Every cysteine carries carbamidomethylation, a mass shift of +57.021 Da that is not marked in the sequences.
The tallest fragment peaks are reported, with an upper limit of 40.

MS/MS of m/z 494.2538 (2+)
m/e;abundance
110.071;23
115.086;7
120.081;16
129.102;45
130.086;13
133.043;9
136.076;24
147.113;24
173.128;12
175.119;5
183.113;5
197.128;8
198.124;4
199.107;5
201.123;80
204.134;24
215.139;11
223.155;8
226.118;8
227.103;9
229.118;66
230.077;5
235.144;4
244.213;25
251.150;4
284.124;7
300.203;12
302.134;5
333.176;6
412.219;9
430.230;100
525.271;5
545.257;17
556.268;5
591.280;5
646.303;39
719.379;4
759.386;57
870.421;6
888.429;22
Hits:
1. VEITDPEGK: very strong
Modifications: none | Formula: C42H70N10O17 | Calculated mass: 986.4920 Da | Bond coverage: 8 of 8 | Protein match: Filamin 2, putative (EHI_104630, C4LZ72) | Observed mass: 986.493 Da
Peak labels:
- 129.102: y1-H2O
- 130.086: y1-NH3
- 147.113: y1
- 197.128: int. IT-H2O
- 199.107: int. PE-CO
- 201.123: a2
- 204.134: y2
- 215.139: int. IT
- 227.103: int. PE
- 229.118: b2
- 284.124: int. PEG
- 333.176: y3
- 412.219: y4-H2O
- 430.230: y4
- 545.257: y5
- 646.303: y6
- 759.386: y7
- 870.421: y8-H2O
- 888.429: y8

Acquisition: The sample analysed here came from Entamoeba histolytica HM-1:IMSS. Experimental condition: strain: HM-1:IMSS; material: trophozoites; genotype: HA-EhRacM overexpression; treatment: DSP crosslinking; medium: BIS medium; extract: anti-HA co-immunoprecipitation eluate. The digest was prepared with trypsin. Spectra from Orbitrap Fusion Lumos.